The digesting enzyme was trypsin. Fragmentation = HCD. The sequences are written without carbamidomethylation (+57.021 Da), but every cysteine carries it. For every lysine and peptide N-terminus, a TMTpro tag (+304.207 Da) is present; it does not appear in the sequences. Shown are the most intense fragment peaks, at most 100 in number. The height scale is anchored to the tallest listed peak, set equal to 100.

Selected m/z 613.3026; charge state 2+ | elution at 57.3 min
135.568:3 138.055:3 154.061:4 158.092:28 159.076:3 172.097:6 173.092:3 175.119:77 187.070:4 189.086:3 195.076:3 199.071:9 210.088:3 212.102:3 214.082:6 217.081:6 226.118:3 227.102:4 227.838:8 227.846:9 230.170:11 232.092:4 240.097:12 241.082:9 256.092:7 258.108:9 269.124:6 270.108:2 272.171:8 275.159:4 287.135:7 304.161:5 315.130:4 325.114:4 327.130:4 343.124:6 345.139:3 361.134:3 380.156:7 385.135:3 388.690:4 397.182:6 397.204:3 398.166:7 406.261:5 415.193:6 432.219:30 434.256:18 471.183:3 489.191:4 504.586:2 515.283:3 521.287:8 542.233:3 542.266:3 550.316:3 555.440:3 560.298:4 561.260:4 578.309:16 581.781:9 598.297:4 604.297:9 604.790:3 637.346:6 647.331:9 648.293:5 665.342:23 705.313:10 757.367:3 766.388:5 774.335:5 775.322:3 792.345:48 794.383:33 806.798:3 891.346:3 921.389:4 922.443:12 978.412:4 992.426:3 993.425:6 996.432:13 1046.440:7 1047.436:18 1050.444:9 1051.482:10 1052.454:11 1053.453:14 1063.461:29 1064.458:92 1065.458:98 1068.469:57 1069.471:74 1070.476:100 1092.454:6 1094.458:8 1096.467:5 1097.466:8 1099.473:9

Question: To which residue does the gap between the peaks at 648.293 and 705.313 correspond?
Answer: Observed difference: 57.020. Matching residue: glycine (G). Residue mass: 57.021.

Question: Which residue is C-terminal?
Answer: R (arginine).

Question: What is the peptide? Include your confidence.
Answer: ESGSEQER
Certainty: 0.99

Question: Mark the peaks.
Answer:
158.092,y1-NH3
175.119,y1
214.082,internal-SGS-H2O
232.092,internal-SGS
287.135,y2-NH3
304.161,y2
327.130,internal-SEQ-H2O
345.139,internal-SEQ
361.134,internal-SGSE
406.261,a1
415.193,y3-NH3
432.219,y3
434.256,b1
521.287,b2
550.316,a3
560.298,b3-H2O
561.260,y4
578.309,b3
604.297,p-H2O++
604.790,p-NH3++
637.346,a4
647.331,b4-H2O
648.293,y5
665.342,b4
705.313,y6
766.388,a5
774.335,y7-H2O
775.322,y7-NH3
792.345,y7
794.383,b5
922.443,b6
1051.482,b7

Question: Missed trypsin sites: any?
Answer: Count: 0.

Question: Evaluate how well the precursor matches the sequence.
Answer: The deviation from the calculated m/z of 613.3026 is 0.0 ppm.